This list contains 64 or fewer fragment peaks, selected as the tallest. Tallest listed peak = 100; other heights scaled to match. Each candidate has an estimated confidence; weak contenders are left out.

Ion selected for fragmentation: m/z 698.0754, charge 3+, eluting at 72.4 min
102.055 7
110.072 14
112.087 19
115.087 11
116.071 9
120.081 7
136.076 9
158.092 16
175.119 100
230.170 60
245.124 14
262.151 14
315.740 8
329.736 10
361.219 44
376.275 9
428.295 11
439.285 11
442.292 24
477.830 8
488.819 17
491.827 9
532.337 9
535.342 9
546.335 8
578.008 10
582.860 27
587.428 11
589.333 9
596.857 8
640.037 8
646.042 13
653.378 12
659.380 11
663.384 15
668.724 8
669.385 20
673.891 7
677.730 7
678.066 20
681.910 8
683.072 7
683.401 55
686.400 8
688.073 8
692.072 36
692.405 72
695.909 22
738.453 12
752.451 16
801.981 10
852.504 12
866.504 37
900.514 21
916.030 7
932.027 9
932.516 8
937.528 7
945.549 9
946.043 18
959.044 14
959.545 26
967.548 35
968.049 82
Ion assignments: no ion series assigned
Match: none found
Precursor neutral mass: 2091.204 Da

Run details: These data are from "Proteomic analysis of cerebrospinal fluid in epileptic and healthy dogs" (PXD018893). Species of origin: Canis lupus familiaris. The sample: material: cerebrospinal fluid. Digested with trypsin. Spectrometer: Q Exactive Plus.